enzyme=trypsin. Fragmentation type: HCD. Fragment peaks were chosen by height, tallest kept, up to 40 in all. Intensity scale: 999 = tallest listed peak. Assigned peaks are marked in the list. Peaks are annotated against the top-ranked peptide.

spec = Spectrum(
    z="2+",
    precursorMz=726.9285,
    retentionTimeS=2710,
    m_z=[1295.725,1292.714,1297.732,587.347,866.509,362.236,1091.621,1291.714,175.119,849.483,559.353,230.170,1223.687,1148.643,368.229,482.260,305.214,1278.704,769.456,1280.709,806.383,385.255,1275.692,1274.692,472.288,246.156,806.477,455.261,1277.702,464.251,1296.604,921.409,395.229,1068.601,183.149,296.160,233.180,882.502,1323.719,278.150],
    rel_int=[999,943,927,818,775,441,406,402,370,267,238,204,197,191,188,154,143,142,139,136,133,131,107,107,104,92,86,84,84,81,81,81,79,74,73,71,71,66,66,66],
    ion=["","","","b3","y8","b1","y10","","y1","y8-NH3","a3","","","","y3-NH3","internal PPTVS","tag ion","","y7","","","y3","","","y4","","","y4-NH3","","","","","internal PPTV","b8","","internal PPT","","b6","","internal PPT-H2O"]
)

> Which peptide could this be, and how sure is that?
(tmtpro)-GPQPPTVSPIR [confident, 99%]

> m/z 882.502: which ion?
m/z 882.502 represents b6, namely the first 6 residues (GPQPPT), charge 1+.

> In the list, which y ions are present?
y1, y3, y4, y7, y8 and y10.